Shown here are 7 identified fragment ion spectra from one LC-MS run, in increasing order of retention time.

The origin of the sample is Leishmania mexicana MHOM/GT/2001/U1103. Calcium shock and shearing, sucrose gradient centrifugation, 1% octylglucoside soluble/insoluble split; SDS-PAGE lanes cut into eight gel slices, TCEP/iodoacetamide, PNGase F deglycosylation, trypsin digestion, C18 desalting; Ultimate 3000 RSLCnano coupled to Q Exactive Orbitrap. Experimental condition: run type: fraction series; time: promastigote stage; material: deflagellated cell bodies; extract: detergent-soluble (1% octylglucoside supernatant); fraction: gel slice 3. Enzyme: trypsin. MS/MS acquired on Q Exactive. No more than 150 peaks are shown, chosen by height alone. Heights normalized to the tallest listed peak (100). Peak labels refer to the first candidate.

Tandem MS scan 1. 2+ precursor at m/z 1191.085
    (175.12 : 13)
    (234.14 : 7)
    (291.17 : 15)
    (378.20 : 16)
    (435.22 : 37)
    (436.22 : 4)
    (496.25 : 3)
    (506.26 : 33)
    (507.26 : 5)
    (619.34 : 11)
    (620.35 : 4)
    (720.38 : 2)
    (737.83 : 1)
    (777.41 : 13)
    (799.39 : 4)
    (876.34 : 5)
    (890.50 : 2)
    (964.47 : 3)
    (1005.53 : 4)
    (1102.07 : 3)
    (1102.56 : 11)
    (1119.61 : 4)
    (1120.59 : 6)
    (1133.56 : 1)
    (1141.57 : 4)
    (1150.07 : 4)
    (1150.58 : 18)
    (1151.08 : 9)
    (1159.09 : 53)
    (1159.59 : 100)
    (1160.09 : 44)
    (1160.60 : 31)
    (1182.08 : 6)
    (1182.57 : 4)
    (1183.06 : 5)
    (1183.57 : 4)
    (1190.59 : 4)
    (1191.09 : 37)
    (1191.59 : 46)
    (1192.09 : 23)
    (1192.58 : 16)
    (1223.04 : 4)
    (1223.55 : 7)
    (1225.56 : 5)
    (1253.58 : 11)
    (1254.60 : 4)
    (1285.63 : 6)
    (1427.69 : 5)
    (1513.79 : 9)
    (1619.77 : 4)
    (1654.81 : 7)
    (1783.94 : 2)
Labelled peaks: 234.14 is y2, 291.17 is y3, 378.20 is y4, 435.22 is y5, 436.22 is y5 iso1, 506.26 is y6, 507.26 is y6 iso1, 619.34 is y7, 720.38 is y8, 737.83 is b14-NH3++, 777.41 is y9, 890.50 is y10, 1133.56 is y23++, 1159.09 is prec-CH4SO++, 1159.59 is y13-NH3, 1160.60 is y13-NH3 iso1, 1182.08 is prec-H2O++, 1191.09 is prec++, 1191.59 is prec++ iso1, 1192.09 is prec++ iso2
Proposed peptides:
  DTGVGM[Oxidation]TREELTANLGTIAGSGSK (prob. 0.90)
Molecular formula: C96H165N29O39S
Intensity explained: 65%

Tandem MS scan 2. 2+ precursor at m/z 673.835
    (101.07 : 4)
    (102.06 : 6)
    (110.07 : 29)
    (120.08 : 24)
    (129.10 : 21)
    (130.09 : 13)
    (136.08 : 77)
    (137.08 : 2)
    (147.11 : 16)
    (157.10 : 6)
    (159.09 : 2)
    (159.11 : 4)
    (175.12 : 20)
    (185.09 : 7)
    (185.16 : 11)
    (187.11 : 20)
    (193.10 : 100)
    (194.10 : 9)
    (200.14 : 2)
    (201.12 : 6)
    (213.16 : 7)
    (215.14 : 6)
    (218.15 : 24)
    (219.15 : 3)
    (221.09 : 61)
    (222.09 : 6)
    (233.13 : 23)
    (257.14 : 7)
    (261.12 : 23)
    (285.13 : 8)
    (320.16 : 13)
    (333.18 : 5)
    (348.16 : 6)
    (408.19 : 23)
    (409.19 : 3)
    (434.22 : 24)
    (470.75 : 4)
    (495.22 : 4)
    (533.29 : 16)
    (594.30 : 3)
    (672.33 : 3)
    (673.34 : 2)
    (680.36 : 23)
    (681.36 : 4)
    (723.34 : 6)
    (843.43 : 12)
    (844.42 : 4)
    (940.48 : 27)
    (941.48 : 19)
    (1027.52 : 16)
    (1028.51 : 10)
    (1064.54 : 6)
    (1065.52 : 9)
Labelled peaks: 120.08 is Imm-F, 129.10 is y1-H2O, 130.09 is y1-NH3, 136.08 is Imm-Y, 137.08 is Imm-Y iso1, 147.11 is y1, 157.10 is int SP-CO, 159.11 is int VS-CO, 185.09 is int SP, 187.11 is int VS, 193.10 is a2, 194.10 is a2 iso1, 200.14 is y2-H2O, 201.12 is y2-NH3, 218.15 is y2, 219.15 is y2 iso1, 221.09 is b2, 222.09 is b2 iso1, 233.13 is int PY-CO, 261.12 is int PY, 320.16 is b3, 333.18 is y3, 348.16 is int SPY, 408.19 is int PYF, 409.19 is int PYF iso1, 434.22 is y4, 470.75 is y8++, 495.22 is int SPYF, 533.29 is y5, 680.36 is y6, 681.36 is y6 iso1, 723.34 is int PYFVTD, 843.43 is y7, 844.42 is y7 iso1, 940.48 is y8, 941.48 is y8 iso1, 1027.52 is y9
Proposed peptides:
  GYVSPYFVTDAK (prob. 0.99)
Molecular formula: C64H91N13O19
Intensity explained: 83%

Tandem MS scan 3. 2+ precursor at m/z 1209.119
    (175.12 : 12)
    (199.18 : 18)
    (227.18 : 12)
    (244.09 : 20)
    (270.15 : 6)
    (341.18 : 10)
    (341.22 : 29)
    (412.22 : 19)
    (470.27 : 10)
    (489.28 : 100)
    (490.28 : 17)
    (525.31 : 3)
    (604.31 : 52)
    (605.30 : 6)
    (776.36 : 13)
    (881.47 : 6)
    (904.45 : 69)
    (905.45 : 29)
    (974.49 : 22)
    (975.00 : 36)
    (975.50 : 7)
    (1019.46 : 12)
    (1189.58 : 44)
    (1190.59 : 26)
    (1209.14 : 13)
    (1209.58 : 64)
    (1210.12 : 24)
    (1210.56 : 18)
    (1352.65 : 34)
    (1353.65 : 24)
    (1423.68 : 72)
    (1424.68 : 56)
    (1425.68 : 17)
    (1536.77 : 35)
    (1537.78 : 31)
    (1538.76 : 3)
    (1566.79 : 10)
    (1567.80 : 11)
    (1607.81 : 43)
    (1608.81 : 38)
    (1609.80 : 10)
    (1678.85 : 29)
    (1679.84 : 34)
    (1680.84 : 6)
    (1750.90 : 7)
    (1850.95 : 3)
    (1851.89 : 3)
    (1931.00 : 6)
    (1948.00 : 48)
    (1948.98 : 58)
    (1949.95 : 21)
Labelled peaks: 175.12 is y1, 199.18 is a2, 227.18 is b2, 244.09 is int NE, 270.15 is int PTA, 341.18 is int PTAA, 341.22 is b3, 412.22 is int PTAAA, 470.27 is b4, 489.28 is y4, 490.28 is y4 iso1, 525.31 is int PTAAAI, 604.31 is y5, 776.36 is y7, 904.45 is y8, 905.45 is y8 iso1, 974.49 is y19++, 975.00 is y19++ iso1, 975.50 is y19++ iso2, 1189.58 is y11, 1190.59 is y11 iso1, 1352.65 is y12, 1353.65 is y12 iso1, 1423.68 is y13, 1424.68 is y13 iso1, 1425.68 is y13 iso2, 1536.77 is y14, 1537.78 is y14 iso1, 1607.81 is y15, 1608.81 is y15 iso1, 1678.85 is y16, 1679.84 is y16 iso1, 1680.84 is y16 iso2, 1948.00 is y19
Proposed peptides:
  IINEPTAAAIAYGLDKGDDGKER (prob. 0.99)
Molecular formula: C104H169N29O37
Intensity explained: 79%

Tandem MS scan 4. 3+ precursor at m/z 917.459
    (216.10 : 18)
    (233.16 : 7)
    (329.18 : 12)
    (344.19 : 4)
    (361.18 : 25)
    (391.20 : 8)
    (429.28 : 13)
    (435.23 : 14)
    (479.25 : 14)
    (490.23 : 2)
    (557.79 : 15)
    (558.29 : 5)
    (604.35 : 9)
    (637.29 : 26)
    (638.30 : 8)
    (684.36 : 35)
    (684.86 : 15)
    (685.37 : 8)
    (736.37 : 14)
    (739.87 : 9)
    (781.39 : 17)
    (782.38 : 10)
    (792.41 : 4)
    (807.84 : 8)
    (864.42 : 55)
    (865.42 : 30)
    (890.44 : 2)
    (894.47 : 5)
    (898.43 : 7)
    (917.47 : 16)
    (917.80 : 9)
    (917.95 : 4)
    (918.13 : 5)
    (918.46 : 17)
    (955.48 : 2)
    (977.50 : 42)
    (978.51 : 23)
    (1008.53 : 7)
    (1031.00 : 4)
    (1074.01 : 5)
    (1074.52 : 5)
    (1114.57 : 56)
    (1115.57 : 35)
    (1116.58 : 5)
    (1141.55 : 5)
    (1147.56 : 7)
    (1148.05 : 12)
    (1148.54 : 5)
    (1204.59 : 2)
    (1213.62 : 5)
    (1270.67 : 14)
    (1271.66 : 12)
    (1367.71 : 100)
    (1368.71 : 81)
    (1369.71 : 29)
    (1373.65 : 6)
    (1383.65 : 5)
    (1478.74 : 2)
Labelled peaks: 216.10 is int SQ, 329.18 is int SQI, 344.19 is b3, 361.18 is y3, 490.23 is y4, 557.79 is y9++, 558.29 is y9++ iso1, 604.35 is b5, 637.29 is y5, 638.30 is y5 iso1, 684.36 is y12++, 684.86 is y12++ iso1, 685.37 is y12++ iso2, 736.37 is y6, 739.87 is y13-NH3++, 792.41 is b7, 864.42 is y7, 865.42 is y7 iso1, 898.43 is y16++, 955.48 is b8, 977.50 is y8, 978.51 is y8 iso1, 1008.53 is b9-H2O, 1074.01 is y19++, 1074.52 is y19++ iso1, 1114.57 is y9, 1115.57 is y9 iso1, 1116.58 is y9 iso2, 1141.55 is b10, 1147.56 is y20++, 1148.05 is y20++ iso1, 1213.62 is y10, 1270.67 is y11, 1367.71 is y12, 1368.71 is y12 iso1, 1369.71 is y12 iso2, 1383.65 is b12, 1478.74 is y13-NH3
Proposed peptides:
  KSQIFSTYADNQPGVHIQVFEGER (prob. 0.99)
Molecular formula: C122H184N34O39
Intensity explained: 81%

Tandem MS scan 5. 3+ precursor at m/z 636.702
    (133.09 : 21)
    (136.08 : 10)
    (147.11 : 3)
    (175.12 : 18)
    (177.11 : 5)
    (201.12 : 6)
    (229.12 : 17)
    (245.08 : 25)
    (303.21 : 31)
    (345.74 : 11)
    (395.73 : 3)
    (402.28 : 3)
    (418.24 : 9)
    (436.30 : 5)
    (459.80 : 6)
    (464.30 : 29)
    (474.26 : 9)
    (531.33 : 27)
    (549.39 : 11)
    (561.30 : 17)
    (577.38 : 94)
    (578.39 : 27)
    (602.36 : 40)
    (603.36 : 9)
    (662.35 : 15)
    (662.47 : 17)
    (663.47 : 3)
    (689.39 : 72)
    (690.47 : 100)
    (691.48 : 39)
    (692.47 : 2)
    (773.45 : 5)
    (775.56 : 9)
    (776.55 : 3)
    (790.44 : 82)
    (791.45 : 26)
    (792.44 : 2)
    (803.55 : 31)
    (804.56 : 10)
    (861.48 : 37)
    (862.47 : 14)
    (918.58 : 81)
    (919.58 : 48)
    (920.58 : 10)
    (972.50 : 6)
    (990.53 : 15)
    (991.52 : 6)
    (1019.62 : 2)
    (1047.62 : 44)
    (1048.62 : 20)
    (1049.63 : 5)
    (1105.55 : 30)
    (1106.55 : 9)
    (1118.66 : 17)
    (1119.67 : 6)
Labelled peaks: 147.11 is y1, 201.12 is int LD-CO, 229.12 is int LD, 245.08 is int DE, 303.21 is y2, 345.74 is b6++, 395.73 is y7++, 402.28 is b7++, 418.24 is y3, 436.30 is a4, 459.80 is b8++, 464.30 is b4, 531.33 is y4, 549.39 is a5, 577.38 is b5, 578.39 is b5 iso1, 602.36 is y5, 662.47 is a6, 663.47 is a6 iso1, 689.39 is y6, 690.47 is b6, 691.48 is b6 iso1, 775.56 is a7, 790.44 is y7, 791.45 is y7 iso1, 792.44 is y7 iso2, 803.55 is b7, 804.56 is b7 iso1, 861.48 is y8, 918.58 is b8, 919.58 is b8 iso1, 920.58 is b8 iso2, 972.50 is y9-H2O, 990.53 is y9, 991.52 is y9 iso1, 1019.62 is a9, 1047.62 is b9, 1048.62 is b9 iso1, 1049.63 is b9 iso2, 1105.55 is y10, 1106.55 is y10 iso1, 1118.66 is b10, 1119.67 is b10 iso1
Proposed peptides:
  RPPILLLDEATSALDRK (prob. 0.99)
Molecular formula: C84H146N24O26
Intensity explained: 89%

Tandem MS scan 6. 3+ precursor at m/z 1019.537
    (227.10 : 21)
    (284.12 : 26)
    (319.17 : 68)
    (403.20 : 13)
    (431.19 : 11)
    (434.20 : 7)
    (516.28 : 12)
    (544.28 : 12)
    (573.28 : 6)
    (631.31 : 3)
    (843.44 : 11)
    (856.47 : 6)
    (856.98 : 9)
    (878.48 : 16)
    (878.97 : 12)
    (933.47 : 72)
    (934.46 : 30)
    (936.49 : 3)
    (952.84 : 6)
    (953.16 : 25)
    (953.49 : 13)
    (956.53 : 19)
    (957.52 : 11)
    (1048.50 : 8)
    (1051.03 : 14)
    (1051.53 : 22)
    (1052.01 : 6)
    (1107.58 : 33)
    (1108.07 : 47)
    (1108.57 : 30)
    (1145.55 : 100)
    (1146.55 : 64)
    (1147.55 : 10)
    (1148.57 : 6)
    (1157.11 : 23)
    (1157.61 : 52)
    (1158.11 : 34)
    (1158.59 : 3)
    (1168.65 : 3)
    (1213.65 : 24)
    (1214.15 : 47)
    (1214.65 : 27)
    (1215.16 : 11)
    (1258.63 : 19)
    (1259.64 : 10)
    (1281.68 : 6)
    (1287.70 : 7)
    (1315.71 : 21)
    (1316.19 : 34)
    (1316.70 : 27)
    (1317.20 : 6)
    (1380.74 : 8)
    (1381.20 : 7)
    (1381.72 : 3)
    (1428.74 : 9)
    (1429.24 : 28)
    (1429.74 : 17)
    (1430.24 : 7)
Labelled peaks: 227.10 is int PE, 284.12 is int PEG, 319.17 is y3, 431.19 is int PEGF, 434.20 is y4, 544.28 is int PEGFL, 573.28 is y11++, 631.31 is b6, 878.48 is y16++, 933.47 is y9, 934.46 is y9 iso1, 952.84 is y26+++, 956.53 is b9, 1048.50 is y10, 1051.03 is y19++, 1051.53 is y19++ iso1, 1107.58 is y20++, 1108.07 is y20++ iso1, 1108.57 is y20++ iso2, 1145.55 is y11, 1146.55 is y11 iso1, 1147.55 is y11 iso2, 1157.11 is y21++, 1157.61 is y21++ iso1, 1158.11 is y21++ iso2, 1168.65 is b11-H2O, 1213.65 is y22++, 1214.15 is y22++ iso1, 1214.65 is y22++ iso2, 1215.16 is y22++ iso3, 1258.63 is y12, 1259.64 is y12 iso1, 1315.71 is y24++, 1428.74 is y26++, 1429.24 is y26++ iso1, 1429.74 is y26++ iso2, 1430.24 is y26++ iso3
Proposed peptides:
  LSPEGFLVLTEDRNVKLPDGTLVEDGSR (prob. 0.90)
Molecular formula: C133H218N36O46
Intensity explained: 81%

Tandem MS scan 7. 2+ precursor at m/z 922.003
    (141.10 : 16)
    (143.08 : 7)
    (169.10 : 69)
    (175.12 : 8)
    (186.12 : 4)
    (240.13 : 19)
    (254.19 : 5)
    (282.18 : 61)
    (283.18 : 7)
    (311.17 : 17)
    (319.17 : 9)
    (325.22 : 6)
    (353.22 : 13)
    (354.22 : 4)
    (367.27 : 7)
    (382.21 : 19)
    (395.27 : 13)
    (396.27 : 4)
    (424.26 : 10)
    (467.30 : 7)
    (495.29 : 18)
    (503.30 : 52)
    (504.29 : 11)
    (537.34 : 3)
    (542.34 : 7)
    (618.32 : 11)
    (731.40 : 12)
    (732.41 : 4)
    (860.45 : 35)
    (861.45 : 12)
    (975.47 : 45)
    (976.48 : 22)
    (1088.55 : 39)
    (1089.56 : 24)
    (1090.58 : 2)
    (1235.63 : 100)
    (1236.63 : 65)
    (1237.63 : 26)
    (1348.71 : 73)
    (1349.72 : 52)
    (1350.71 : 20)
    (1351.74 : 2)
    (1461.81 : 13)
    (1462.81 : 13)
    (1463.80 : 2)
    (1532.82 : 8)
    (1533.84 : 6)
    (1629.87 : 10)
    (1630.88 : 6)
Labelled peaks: 141.10 is int AP-CO, 143.08 is b2, 169.10 is int AP, 175.12 is y1, 186.12 is a3, 240.13 is int AAP, 282.18 is int PAI, 283.18 is int PAI iso1, 311.17 is b4, 319.17 is y3, 353.22 is int APAI, 354.22 is a5, 382.21 is b5, 395.27 is int PAII, 396.27 is int PAII iso1, 467.30 is a6, 495.29 is b6, 503.30 is y5, 504.29 is y5 iso1, 542.34 is int PAIIF, 618.32 is y6, 731.40 is y7, 860.45 is y8, 861.45 is y8 iso1, 975.47 is y9, 976.48 is y9 iso1, 1088.55 is y10, 1089.56 is y10 iso1, 1235.63 is y11, 1236.63 is y11 iso1, 1237.63 is y11 iso2, 1348.71 is y12, 1349.72 is y12 iso1, 1350.71 is y12 iso2, 1461.81 is y13, 1462.81 is y13 iso1, 1532.82 is y14
Proposed peptides:
  AAAPAIIFIDEIDAIGSR (prob. 0.98)
Molecular formula: C83H135N21O26
Intensity explained: 94%